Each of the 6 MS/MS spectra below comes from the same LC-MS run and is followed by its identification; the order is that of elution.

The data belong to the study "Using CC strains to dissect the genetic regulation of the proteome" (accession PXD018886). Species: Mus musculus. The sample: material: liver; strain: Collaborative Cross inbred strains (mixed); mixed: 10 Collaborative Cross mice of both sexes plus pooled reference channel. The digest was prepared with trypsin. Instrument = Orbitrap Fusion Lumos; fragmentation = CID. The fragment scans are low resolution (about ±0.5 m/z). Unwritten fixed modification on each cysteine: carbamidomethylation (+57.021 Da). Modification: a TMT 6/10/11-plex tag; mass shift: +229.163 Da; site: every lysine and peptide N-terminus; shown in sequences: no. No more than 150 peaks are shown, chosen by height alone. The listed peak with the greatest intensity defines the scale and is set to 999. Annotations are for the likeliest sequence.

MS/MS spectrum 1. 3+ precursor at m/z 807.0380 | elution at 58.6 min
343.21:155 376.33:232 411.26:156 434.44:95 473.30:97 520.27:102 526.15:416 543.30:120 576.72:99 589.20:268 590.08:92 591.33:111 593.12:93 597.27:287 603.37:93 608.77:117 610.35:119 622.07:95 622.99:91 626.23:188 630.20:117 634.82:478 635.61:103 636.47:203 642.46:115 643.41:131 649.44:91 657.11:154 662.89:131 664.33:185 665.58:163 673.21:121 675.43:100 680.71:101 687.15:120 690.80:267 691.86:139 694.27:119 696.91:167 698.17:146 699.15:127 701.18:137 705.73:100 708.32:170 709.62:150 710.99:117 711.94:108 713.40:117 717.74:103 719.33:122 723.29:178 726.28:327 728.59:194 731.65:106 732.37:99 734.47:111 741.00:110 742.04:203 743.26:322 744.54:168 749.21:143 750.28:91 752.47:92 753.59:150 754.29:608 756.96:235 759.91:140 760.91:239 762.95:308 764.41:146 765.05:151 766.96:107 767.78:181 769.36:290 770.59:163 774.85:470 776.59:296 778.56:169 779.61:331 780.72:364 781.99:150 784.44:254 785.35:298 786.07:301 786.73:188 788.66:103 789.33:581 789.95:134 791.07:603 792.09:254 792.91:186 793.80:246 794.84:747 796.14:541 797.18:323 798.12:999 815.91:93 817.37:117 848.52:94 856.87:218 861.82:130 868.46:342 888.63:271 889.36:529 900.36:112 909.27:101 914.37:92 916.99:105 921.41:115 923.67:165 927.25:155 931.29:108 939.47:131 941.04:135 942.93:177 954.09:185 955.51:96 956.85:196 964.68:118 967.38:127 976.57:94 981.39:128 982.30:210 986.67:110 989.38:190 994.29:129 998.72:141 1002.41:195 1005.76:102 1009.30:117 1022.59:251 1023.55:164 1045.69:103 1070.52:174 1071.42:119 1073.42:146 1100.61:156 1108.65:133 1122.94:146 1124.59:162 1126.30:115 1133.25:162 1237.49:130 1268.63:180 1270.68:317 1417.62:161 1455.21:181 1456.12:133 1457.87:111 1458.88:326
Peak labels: 411.26 y3, 526.15 y4, 597.27 y5, 726.28 y6, 889.36 y7, 1002.41 y8, 690.80 y11(2+), 719.33 y12(2+), 769.36 b4, 868.46 b5, 1417.62 b10, 1073.42 b16(2+), 1122.94 b17(2+), 708.32 y6-H2O, 634.82 b9-H2O(2+)
Best match: DYNFVNGSCMLYEAN[Deamidated]HVR - 0.98
Elemental formula: C102[13C]4H156N27[15N]O33S2
Precursor mass error: -0.6 ppm
Matched intensity: 14%
Bonds covered: 12 of 17
Residues the ladder does not order: D1-F4, S8-M10

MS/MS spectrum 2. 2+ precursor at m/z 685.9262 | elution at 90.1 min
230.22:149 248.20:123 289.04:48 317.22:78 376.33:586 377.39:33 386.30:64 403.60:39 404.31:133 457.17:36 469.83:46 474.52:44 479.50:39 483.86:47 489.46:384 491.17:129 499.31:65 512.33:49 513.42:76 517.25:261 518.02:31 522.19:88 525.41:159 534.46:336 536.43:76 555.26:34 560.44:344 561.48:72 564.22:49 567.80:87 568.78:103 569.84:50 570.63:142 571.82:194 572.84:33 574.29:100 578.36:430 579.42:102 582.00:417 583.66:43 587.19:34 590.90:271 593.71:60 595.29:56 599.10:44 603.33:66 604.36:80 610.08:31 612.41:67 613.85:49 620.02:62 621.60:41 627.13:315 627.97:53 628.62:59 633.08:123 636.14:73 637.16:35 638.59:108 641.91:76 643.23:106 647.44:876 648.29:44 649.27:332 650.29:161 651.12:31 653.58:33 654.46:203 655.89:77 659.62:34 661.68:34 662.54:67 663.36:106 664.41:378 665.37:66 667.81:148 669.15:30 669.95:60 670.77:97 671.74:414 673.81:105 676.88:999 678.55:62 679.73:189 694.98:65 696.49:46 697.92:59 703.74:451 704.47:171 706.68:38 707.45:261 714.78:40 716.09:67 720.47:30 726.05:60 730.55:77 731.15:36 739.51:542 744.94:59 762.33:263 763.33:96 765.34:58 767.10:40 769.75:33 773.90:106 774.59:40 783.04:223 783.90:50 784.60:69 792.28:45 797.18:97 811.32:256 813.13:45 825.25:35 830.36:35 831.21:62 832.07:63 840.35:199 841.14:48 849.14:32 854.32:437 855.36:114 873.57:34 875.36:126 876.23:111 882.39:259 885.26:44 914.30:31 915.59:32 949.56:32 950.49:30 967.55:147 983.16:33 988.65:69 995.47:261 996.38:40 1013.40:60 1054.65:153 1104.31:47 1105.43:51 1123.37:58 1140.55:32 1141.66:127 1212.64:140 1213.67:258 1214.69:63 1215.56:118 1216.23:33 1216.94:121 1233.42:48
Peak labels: 376.33 y1, 489.46 y2, 560.44 y3, 707.45 y4, 854.32 y5, 967.55 y6, 1054.65 y7, 317.22 b1, 404.31 b2, 517.25 b3, 664.41 b4, 811.32 b5, 882.39 b6, 995.47 b7, 499.31 b3-H2O, 676.88 precursor-H2O(2+), 377.39 y1 isotope, 561.48 y3 isotope, 665.37 b4 isotope, 855.36 y5 isotope, 996.38 b7 isotope
Best match: SSIFFAIK - 0.99
Elemental formula: C61[13C]8H109N11[15N]2O15
Precursor mass error: +0.2 ppm
Matched intensity: 29%
Bonds covered: 7 of 7
Protein: Xanthine dehydrogenase/oxidase (Xdh, Q00519)
Position in protein: 1271-1278
Cleavage: one end was not made by the enzyme
Residues the ladder does not order: none

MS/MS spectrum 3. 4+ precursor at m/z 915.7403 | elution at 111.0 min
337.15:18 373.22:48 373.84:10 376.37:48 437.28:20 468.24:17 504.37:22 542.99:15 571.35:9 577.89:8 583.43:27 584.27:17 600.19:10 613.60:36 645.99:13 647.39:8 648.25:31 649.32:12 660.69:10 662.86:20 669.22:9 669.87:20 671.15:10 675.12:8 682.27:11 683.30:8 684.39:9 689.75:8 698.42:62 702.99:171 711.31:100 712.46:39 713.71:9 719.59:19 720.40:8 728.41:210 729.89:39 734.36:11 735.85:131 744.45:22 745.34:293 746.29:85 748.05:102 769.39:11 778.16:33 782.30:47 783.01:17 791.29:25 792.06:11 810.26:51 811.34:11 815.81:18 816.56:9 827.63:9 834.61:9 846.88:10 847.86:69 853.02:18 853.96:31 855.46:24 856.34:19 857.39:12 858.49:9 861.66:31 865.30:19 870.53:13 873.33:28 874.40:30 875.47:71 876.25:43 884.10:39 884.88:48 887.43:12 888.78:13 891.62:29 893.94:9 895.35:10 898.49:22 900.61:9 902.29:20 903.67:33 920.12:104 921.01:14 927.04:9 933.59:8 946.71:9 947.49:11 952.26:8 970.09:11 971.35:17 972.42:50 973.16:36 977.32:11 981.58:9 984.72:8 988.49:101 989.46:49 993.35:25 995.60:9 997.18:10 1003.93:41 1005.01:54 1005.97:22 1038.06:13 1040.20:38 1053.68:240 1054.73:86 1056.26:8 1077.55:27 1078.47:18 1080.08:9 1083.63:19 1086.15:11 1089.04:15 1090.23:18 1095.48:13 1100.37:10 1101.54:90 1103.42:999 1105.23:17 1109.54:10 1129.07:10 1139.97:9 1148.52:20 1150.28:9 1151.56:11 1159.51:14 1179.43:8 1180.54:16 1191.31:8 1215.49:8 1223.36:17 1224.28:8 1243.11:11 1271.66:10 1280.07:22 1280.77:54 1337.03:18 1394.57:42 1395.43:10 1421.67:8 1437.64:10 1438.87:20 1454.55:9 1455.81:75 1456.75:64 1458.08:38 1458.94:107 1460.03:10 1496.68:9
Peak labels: 376.37 y1, 504.37 y2, 648.25 y4, 745.34 y5, 373.22 y5(2+), 873.33 y6, 988.49 y7, 1101.54 y8, 1455.81 y12, 1040.20 y18(2+), 993.35 b7, 662.86 b10(2+), 698.42 b11(2+), 748.05 b12(2+), 920.12 b15(2+), 1003.93 b17(2+), 1053.68 b18(2+), 1103.42 b19(2+), 1280.07 b23(2+), 855.46 y6-H2O, 728.41 y5-NH3 or y12(2+), 649.32 y4 isotope, 746.29 y5 isotope, 989.46 y7 isotope, 1456.75 y12 isotope
Best match: INNAHTIGCNAVSWAPAVVPGSLIDQPSGQK - 0.99
Elemental formula: C155[13C]8H261N43[15N]2O48S
Precursor mass error: +0.7 ppm
Matched intensity: 50%
Bonds covered: 16 of 30
Protein: Protein SEC13 homolog (Sec13, Q9D1M0)
Position in protein: 145-175
Residues the ladder does not order: I1-I7, G8-N10, W14-A15, P16-A17, P20-L23, S28-G29

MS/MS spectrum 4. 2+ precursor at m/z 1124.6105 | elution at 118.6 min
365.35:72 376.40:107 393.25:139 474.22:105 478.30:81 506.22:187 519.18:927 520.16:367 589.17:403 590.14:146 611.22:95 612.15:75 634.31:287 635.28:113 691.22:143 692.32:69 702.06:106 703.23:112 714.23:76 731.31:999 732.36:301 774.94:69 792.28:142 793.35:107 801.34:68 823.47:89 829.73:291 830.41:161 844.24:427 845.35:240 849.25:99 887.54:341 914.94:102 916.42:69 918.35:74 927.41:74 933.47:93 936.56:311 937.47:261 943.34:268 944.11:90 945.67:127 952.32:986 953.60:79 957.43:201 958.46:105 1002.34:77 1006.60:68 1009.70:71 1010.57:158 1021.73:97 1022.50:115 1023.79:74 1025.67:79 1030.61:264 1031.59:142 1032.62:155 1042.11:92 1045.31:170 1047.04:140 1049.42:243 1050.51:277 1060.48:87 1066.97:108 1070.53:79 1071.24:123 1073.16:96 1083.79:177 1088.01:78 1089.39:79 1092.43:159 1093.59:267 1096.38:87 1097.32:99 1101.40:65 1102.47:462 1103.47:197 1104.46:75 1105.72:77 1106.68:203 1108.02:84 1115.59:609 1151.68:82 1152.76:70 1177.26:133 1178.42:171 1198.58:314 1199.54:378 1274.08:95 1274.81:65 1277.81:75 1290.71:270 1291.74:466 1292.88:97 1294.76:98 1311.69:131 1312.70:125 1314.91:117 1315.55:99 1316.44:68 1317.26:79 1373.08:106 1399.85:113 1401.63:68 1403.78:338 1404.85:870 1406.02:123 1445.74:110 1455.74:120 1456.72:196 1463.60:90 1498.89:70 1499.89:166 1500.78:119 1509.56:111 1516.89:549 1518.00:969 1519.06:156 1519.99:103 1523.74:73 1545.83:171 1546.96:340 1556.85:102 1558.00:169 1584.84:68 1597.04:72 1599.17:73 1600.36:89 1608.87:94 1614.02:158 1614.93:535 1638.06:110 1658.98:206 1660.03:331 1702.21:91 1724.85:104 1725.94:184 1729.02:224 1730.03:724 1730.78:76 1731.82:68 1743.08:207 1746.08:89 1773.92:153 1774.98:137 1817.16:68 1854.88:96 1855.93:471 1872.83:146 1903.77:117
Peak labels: 1199.54 y11, 1399.85 y13, 1456.72 y14, 1614.93 y16, 1855.93 y18, 393.25 b1, 506.22 b2, 634.31 b3, 691.22 b4, 792.28 b5, 849.25 b6, 936.56 b7, 1049.42 b8, 1290.71 b11, 1403.78 b12, 1516.89 b13, 1614.02 b14, 1729.02 b15, 714.23 y6-H2O, 1724.85 y17-H2O, 918.35 b7-H2O, 1032.62 b8-NH3, 1498.89 b13-H2O, 1499.89 b13-NH3, 365.35 a1, 478.30 a2, 1115.59 precursor-H2O(2+), 692.32 b4 isotope, 1500.78 b13-NH3 isotope
Best match: YLQGTGSIAGLLLPDSQ[Deamidated]ER - 0.85
Elemental formula: C96[13C]4H163N24[15N]O33
Precursor mass error: +5.1 ppm
Matched intensity: 23%
Bonds covered: 13 of 18
Protein: Epiplakin (Eppk1, Q8R0W0)
Position in protein: 613-631
Residues the ladder does not order: A9-L11, S16-R19

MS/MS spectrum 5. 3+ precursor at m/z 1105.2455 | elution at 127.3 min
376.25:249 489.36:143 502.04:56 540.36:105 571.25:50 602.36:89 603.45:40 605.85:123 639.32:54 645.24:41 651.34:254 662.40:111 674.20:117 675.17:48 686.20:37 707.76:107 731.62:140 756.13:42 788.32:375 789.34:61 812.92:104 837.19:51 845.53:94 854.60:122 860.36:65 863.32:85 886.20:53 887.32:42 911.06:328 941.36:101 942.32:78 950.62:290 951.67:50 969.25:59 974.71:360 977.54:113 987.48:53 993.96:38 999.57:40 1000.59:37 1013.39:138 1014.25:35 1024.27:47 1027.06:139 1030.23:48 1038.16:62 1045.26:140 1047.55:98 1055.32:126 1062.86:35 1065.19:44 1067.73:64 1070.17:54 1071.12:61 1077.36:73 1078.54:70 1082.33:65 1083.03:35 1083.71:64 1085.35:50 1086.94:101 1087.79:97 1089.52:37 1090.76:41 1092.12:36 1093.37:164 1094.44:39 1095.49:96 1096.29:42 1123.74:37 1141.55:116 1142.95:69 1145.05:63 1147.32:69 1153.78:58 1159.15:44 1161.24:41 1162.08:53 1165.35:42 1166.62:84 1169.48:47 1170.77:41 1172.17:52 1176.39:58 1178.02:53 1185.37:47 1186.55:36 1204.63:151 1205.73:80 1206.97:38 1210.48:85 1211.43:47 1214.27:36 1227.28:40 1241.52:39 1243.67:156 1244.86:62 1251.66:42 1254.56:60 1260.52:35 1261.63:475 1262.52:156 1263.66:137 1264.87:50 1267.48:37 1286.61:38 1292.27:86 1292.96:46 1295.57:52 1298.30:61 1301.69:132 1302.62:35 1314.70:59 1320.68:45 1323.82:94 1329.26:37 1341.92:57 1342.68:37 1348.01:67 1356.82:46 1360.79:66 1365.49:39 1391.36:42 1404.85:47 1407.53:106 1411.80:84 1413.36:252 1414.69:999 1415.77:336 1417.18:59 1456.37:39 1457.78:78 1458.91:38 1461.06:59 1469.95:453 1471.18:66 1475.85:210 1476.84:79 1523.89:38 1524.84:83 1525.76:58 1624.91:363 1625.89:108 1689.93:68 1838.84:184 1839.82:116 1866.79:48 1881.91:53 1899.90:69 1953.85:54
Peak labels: 376.25 y1, 489.36 y2, 602.36 y3, 731.62 y4, 974.71 y6, 1204.63 y8, 1261.63 y9, 1360.79 y10, 1475.85 y11, 1689.93 y13, 845.53 y13(2+), 950.62 y15(2+), 1086.94 y17(2+), 1320.68 y21(2+), 674.20 b5, 788.32 b6, 1013.39 b8, 1141.55 b9, 1301.69 b10, 651.34 b10(2+), 1414.69 b11, 1624.91 b13, 812.92 b13(2+), 863.32 b14(2+), 1838.84 b15, 1953.85 b16, 977.54 b16(2+), 1027.06 b17(2+), 1292.27 b22(2+), 1413.36 b24(2+), 1469.95 b25(2+), 1243.67 y9-H2O, 1457.78 y11-H2O, 854.60 b14-H2O(2+), 911.06 b15-H2O(2+), 603.45 y3 isotope, 675.17 b5 isotope, 789.34 b6 isotope, 1014.25 b8 isotope, 1205.73 y8 isotope, 1244.86 y9-H2O isotope, 1262.52 y9 isotope, 1302.62 b10 isotope, 1415.77 b11 isotope, 1458.91 y11-H2O isotope, 1476.84 y11 isotope, 1625.89 b13 isotope, 1839.82 b15 isotope
Best match: ACGGVNPQQCLPITLDVGTENEELLK - 0.99
Elemental formula: C136[13C]8H239N35[15N]2O47S2
Precursor mass error: +1.4 ppm
Matched intensity: 58%
Bonds covered: 17 of 25
Protein: NADP-dependent malic enzyme (Me1, P06801)
Position in protein: 179-204
Cleavage: one end was not made by the enzyme
Residues the ladder does not order: A1-V5, P7-Q8, P12-I13, T19-E20, N21-E22

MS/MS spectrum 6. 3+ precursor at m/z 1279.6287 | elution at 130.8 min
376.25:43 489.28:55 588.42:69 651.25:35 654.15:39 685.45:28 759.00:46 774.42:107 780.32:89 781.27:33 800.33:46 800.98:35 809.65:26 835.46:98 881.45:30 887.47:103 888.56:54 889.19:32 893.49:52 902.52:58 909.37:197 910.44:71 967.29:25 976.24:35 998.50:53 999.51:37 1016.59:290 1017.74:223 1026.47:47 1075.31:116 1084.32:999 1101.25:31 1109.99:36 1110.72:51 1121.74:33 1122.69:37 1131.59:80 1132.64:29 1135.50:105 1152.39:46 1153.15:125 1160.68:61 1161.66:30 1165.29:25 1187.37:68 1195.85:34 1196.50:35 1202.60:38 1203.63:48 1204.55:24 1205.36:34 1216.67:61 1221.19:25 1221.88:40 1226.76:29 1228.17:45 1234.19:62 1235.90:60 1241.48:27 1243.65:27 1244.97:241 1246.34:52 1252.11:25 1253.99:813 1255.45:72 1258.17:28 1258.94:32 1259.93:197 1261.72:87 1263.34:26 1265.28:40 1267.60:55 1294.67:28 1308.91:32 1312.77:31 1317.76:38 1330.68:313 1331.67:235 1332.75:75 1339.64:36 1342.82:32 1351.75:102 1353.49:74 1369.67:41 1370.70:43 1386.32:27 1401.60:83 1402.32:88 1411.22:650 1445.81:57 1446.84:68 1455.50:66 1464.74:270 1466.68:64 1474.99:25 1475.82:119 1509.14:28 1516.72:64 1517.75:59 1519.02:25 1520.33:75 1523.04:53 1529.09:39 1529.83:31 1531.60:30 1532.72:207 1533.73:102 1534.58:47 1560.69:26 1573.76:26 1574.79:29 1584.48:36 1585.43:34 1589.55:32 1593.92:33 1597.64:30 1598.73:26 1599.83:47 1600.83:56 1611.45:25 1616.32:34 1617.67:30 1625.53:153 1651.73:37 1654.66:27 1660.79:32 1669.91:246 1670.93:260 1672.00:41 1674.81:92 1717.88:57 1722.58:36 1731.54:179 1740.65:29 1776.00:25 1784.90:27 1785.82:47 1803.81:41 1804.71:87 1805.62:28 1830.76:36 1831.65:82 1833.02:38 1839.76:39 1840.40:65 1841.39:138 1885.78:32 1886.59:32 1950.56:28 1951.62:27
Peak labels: 376.25 y1, 489.28 y2, 588.42 y3, 774.42 y5, 887.47 y6, 1016.59 y7, 1131.59 y8, 1202.60 y9, 1330.68 y11, 1445.81 y12, 1532.72 y13, 1669.91 y14, 835.46 y14(2+), 1784.90 y15, 1885.78 y16, 1109.99 y18(2+), 1234.19 y20(2+), 651.25 b3, 780.32 b4, 909.37 b5, 1135.50 b7, 1369.67 b9, 1516.72 b10, 1617.67 b11, 1803.81 b12, 1026.47 b14(2+), 1084.32 b15(2+), 1253.99 b18(2+), 1531.60 b24(2+), 998.50 y7-H2O, 1785.82 b12-H2O, 1401.60 b22-H2O(2+), 1244.97 b18-NH3(2+) or b18-H2O(2+), 781.27 b4 isotope, 888.56 y6 isotope, 910.44 b5 isotope, 1017.74 y7 isotope, 1132.64 y8 isotope, 1331.67 y11 isotope, 1370.70 b9 isotope, 1517.75 b10 isotope, 1533.73 y13 isotope, 1670.93 y14 isotope, 1886.59 y16 isotope
Best match: RQHEEPESFFTWFTDHSDAGADELGEVIK picked at isotope +1 - 0.90; alternatively RQ[Deamidated]HEEPESFFTWFTDHSDAGADELGEVIK - 0.10
Elemental formula: C166[13C]8H253N41[15N]2O55
Matched intensity: 49%
Bonds covered: 22 of 28
Protein: Protein SET (Set, Q9EQU5)
Position in protein: 193-221
Residues the ladder does not order: R1-H3, P6-E7, S8-F9, A19-G20, G25-E26